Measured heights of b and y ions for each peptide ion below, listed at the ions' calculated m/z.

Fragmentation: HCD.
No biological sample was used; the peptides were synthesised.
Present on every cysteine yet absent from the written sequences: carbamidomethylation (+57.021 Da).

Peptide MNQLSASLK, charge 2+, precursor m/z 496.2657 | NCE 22
mz:147.113 ab:12.0 = y1+
mz:246.091 ab:82.1 = b2+
mz:253.153 ab:0.2 = y5++
mz:260.197 ab:7.5 = y2+
mz:309.695 ab:0.2 = y6++
mz:347.229 ab:13.6 = y3+
mz:373.724 ab:18.9 = y7++
mz:374.149 ab:48.7 = b3+
mz:418.266 ab:17.1 = y4+
mz:430.745 ab:41.3 = y8++
mz:505.298 ab:100.0 = y5+
mz:574.265 ab:2.6 = b5+
mz:618.382 ab:77.0 = y6+
mz:645.302 ab:1.4 = b6+
mz:732.334 ab:1.0 = b7+
mz:746.441 ab:90.9 = y7+
mz:845.419 ab:1.0 = b8+
mz:860.484 ab:50.4 = y8+

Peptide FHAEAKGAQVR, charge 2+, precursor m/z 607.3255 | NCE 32
mz:175.119 ab:11.1 = y1+
mz:285.135 ab:86.9 = b2+
mz:356.172 ab:24.5 = b3+
mz:465.262 ab:19.2 = y9++
mz:530.305 ab:28.7 = y5+
mz:533.791 ab:48.1 = y10++
mz:658.399 ab:12.3 = y6+
mz:729.437 ab:24.0 = y7+
mz:858.479 ab:35.5 = y8+
mz:929.516 ab:100.0 = y9+

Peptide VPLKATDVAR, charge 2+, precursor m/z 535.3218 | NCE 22
mz:175.119 ab:10.4 = y1+
mz:197.128 ab:12.3 = b2+
mz:310.213 ab:9.4 = b3+
mz:345.224 ab:16.0 = y3+
mz:437.261 ab:17.0 = y8++
mz:438.307 ab:8.1 = b4+
mz:485.788 ab:100.0 = y9++
mz:509.345 ab:5.6 = b5+
mz:561.299 ab:14.6 = y5+
mz:632.336 ab:33.8 = y6+
mz:725.419 ab:17.5 = b7+
mz:760.431 ab:18.3 = y7+
mz:873.515 ab:17.3 = y8+

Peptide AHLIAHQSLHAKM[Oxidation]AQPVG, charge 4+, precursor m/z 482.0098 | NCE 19
mz:175.108 ab:2.1 = y2+
mz:209.103 ab:13.1 = b2+
mz:272.160 ab:31.0 = y3+
mz:322.187 ab:9.1 = b3+
mz:370.205 ab:2.5 = b10+++
mz:386.217 ab:4.3 = b7++
mz:393.884 ab:1.6 = b11+++
mz:428.224 ab:3.4 = y12+++
mz:429.733 ab:2.3 = b8++
mz:471.256 ab:1.1 = y5+
mz:506.309 ab:1.3 = b5+
mz:509.273 ab:3.1 = b14+++
mz:535.284 ab:2.2 = y15+++
mz:551.960 ab:100.0 = b15+++
mz:554.804 ab:3.5 = b10++
mz:572.979 ab:10.2 = y16+++
mz:584.310 ab:11.0 = b16+++
mz:590.323 ab:2.4 = b11++
mz:617.333 ab:6.1 = b17+++
mz:641.832 ab:2.9 = y12++
mz:643.367 ab:1.3 = b6+
mz:1454.769 ab:1.0 = b13+

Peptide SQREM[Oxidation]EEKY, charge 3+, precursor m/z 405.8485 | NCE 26
mz:182.081 ab:18.2 = y1+
mz:186.603 ab:4.8 = b3++
mz:216.098 ab:15.0 = b2+
mz:251.124 ab:3.6 = b4++
mz:310.176 ab:9.8 = y2+
mz:324.642 ab:2.1 = b5++
mz:358.152 ab:3.2 = y5++
mz:372.199 ab:4.5 = b3+
mz:439.219 ab:10.0 = y3+
mz:500.724 ab:100.0 = y7++
mz:564.753 ab:39.0 = y8++
mz:568.261 ab:10.4 = y4+
mz:715.297 ab:2.6 = y5+
mz:844.339 ab:3.7 = y6+
mz:906.362 ab:4.5 = b7+